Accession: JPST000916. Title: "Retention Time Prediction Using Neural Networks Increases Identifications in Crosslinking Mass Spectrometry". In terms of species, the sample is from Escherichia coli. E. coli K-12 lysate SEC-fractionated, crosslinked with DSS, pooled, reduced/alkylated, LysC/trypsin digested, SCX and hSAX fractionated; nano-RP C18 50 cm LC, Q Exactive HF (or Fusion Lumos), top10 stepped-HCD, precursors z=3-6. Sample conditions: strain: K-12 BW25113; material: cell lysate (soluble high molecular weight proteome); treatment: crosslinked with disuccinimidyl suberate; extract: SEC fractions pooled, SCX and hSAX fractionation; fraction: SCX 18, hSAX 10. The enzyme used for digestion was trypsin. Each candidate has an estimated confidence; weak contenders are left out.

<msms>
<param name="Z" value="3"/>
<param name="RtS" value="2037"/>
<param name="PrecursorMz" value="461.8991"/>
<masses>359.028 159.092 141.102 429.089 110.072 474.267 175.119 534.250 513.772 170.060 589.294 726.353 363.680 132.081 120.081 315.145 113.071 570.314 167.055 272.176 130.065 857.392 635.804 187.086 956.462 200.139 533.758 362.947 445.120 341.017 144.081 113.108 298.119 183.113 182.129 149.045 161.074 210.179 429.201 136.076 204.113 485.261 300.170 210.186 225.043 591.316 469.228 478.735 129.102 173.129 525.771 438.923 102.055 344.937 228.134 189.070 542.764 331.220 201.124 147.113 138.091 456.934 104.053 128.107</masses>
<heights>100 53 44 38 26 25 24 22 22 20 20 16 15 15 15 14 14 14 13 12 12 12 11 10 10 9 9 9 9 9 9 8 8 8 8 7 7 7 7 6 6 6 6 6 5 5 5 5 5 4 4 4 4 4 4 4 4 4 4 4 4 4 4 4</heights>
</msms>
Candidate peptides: {"IWQVMHDGIER": "99%"}
Molecular formula: C61H94N18O17S; Theoretical neutral mass: 1382.6765 Da; Intensity explained: 35%; Species: Escherichia coli; Neutral mass: 1382.675 Da; Order taken from the database: G8-E10
Identified fragments: {"immonium E": 102.055, "immonium M": 104.053, "immonium H": 110.072, "immonium W": 159.092, "y1": 175.119, "a2": 272.176, "b2": 300.170, "y6^2": 363.680, "y7^2": 429.201, "y4": 474.267, "y8^2": 478.735, "y9-H2O^2": 533.758, "y9-NH3^2": 534.250, "y9^2": 542.764, "y5": 589.294, "y10^2": 635.804, "y6": 726.353, "y7": 857.392, "y8": 956.462}